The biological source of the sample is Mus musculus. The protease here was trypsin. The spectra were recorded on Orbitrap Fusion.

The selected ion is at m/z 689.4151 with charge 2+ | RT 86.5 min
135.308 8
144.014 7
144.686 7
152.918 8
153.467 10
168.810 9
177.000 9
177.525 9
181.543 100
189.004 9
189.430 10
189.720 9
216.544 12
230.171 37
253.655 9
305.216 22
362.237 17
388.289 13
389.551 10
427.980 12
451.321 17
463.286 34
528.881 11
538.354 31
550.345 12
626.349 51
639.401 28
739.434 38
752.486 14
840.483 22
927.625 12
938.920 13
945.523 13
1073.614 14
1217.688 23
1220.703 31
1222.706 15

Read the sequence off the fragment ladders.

The 2+ precursor ion, m/z 689.4151, has neutral mass 1376.816 Da.

y ions, from the C-terminus, starting at water plus a proton (19.018):
y1 451.321: +432.303 = K(+304.21)
y2 538.354: +87.033 = S
y3 639.401: +101.047 = T
y4 752.486: +113.085 = L/I
From the last y ion up to MH+: 625.34 = a gap that this step does not resolve

Beginning at a proton (1.007), read the b ions from the N-terminus:
b1 362.237: +361.230 = G with the terminal +304.21
b2 463.286: +101.049 = T
b3 626.349: +163.063 = Y
b4 739.434: +113.085 = L/I
b5 840.483: +101.049 = T
Last b ion to MH+ minus water: 519.33 = a gap consistent with K(+304.21) + S

[TMTpro]-GTYLTSK[TMTpro] is the matched peptide, and its calculated mass is 1376.816 Da. The masses do not tell L from I, so that choice is not read from the ladders.

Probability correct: 0.99
Peak assignments: [(626.349, "b3"), (739.434, "b4"), (463.286, "b2"), (538.354, "y2"), (639.401, "y3"), (840.483, "b5"), (305.216, "whole tag"), (362.237, "b1"), (451.321, "y1"), (752.486, "y4")]